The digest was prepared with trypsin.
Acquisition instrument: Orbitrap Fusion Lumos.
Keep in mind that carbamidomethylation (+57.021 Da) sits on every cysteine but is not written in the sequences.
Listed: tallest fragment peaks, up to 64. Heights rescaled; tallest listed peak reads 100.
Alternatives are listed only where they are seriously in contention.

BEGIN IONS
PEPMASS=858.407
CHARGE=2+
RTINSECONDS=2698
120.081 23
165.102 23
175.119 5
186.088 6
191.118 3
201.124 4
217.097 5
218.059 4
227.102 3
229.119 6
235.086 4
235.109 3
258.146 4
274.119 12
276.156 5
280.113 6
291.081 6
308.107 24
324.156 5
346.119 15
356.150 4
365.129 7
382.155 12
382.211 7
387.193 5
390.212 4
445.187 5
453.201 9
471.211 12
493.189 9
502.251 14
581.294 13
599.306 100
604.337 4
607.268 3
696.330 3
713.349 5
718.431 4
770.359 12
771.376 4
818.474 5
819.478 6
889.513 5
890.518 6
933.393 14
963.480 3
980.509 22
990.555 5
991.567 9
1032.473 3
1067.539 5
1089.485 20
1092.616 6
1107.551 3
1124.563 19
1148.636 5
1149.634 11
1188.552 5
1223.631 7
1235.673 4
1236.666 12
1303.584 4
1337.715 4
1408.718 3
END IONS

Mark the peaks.
276.156 -> y2+ | 502.251 -> y4+ | 599.306 -> y5+ | 713.349 -> y6+ | 980.509 -> y9+ | 1067.539 -> y10+ | 1124.563 -> y11+ | 1223.631 -> y12+ | 1408.718 -> y14+ | 308.107 -> b2+ | 365.129 -> b3+ | 493.189 -> b4+ | 258.146 -> y2-H2O+ | 387.193 -> y3-H2O+ | 581.294 -> y5-H2O+ | 963.480 -> y9-NH3+ | 280.113 -> a2+ | 186.088 -> int GQ | 218.059 -> int CG | 227.102 -> int PE | 324.156 -> int PPE | 346.119 -> int CGQ | 382.211 -> int PLGN | 445.187 -> int CGQV | 453.201 -> int PPEE | 120.081 -> imm. F

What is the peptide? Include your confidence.
FCGQVGSPLGNPPEEK
Probability correct: 0.99
Competing matches: n/a

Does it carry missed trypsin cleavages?
There are none.

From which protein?
Complement C1r subcomponent (C1R, A0A6J2D1F9), residues 96 to 111.

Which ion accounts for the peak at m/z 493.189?
The peak at m/z 493.189 comes from b4+, that is, the first 4 residues (FCGQ), charge 1+.

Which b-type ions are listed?
b2, b3 and b4.